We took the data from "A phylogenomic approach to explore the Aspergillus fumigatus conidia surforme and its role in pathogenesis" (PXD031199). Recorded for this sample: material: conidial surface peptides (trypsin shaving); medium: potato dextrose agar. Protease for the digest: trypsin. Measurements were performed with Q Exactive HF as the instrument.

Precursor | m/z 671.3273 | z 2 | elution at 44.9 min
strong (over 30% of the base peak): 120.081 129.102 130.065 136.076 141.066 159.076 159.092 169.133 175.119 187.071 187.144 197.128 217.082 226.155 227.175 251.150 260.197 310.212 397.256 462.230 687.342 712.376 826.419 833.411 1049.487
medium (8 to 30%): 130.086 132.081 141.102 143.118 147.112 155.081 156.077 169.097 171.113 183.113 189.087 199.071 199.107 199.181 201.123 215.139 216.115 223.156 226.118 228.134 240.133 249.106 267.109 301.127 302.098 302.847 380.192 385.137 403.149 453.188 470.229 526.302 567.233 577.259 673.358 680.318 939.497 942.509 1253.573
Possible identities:
1. GEDTLNWEHLK (0.99)
PTMs: none; Chemical formula: C59H88N16O20; Precursor error: +3.0 ppm; Share of listed intensity explained: 36%; Bonds covered: 9 of 10; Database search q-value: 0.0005; Observed mass: 1340.640 Da
Assignments:
* 147.112 = y1
* 260.197 = y2
* 397.256 = y3
* 526.302 = y4
* 712.376 = y5
* 826.419 = y6
* 939.497 = y7
* 187.071 = b2
* 302.098 = b3
* 403.149 = b4
* 129.102 = y1-H2O
* 130.086 = y1-NH3
* 385.137 = b4-H2O
* 159.076 = a2
* 380.192 = int. EHL
* 453.188 = int. WEH
* 567.233 = int. NWEH
* 159.092 = imm. W